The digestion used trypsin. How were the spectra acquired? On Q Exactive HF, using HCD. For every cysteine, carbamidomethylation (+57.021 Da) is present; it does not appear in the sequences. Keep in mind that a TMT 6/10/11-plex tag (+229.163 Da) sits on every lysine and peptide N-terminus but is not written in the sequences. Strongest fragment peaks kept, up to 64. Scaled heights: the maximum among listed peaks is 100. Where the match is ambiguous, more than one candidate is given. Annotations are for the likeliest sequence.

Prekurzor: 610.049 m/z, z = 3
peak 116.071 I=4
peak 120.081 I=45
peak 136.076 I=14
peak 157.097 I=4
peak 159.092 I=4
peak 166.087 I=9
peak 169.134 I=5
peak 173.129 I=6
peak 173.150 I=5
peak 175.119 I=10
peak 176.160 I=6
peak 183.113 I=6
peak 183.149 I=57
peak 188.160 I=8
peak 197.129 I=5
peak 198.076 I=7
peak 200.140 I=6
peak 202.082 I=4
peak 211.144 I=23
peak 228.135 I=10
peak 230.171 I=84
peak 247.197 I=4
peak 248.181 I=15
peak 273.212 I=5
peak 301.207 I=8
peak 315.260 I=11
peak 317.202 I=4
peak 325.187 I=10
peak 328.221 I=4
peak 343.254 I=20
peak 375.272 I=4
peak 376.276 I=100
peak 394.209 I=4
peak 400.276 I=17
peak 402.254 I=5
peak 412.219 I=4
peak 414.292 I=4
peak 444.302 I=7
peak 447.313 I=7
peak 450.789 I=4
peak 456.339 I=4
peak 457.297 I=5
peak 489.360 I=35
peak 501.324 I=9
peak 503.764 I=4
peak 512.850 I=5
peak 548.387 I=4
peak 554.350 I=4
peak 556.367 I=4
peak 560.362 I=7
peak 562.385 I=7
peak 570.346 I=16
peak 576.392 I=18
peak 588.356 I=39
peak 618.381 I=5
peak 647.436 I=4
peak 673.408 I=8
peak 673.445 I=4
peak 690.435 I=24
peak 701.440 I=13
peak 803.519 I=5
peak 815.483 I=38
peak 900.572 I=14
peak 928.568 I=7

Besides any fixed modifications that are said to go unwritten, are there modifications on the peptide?
None to report.

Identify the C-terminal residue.
Lysine [K].

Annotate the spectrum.
376.276 = y1 | 489.360 = y2 | 576.392 = y3 | 690.435 = y4 | 803.519 = y5 | 900.572 = y6 | 450.789 = y6^2 | 343.254 = b1 | 444.302 = b2 | 501.324 = b3 | 588.356 = b4 | 701.440 = b5 | 815.483 = b6 | 928.568 = b7 | 673.408 = y4-NH3 | 570.346 = b4-H2O | 315.260 = a1 | 560.362 = a4 | 673.445 = a5 | 183.149 = int(IP-CO) | 200.140 = int(LN-CO) | 202.082 = int(NS) | 211.144 = int(IP) | 228.135 = int(LN) | 325.187 = int(NIP) | 412.219 = int(PLNS) | 230.171 = intact tag

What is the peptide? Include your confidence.
ITGSLNIPLNSLK (99%)

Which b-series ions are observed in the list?
b1, b2, b3, b4, b5, b6 and b7.

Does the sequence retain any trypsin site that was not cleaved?
Missed sites: 0.

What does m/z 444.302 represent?
What appears at m/z 444.302 is b2, namely the first 2 residues (IT), charge 1+.